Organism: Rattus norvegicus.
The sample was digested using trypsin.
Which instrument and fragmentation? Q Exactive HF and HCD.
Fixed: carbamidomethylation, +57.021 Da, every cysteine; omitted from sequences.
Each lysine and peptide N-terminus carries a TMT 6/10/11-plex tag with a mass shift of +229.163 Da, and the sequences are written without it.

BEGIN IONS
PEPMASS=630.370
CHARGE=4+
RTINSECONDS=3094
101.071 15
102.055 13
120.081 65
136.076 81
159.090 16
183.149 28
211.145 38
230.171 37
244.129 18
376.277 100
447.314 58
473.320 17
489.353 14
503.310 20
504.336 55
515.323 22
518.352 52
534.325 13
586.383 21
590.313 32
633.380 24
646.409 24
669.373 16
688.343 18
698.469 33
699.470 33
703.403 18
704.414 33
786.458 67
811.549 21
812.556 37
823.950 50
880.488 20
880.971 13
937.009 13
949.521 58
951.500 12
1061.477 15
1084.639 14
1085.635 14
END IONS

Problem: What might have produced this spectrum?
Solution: MQTINEDLKDILQAAK [high, 99%]

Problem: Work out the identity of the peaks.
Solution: 101.07 = immonium Q | 102.06 = immonium E | 230.17 = cleaved tag | 376.28 = y1+ | 447.31 = y2+ | 518.35 = y3+ | 590.31 = b3+ | 646.41 = y4+ | 703.40 = b4+ | 823.95 = b10++ | 880.49 = b11++

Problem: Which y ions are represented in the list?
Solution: y1, y2, y3 and y4.

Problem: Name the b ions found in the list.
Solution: b3, b4, b10 and b11.

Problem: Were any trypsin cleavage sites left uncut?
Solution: Missed cleavages: 1; C-terminal to K9.

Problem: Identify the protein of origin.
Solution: Activating signal cointegrator 1 complex subunit 3 (Ascc3, F1LPQ2), residues 63 to 78 (not unique: other genes encoding it, 1).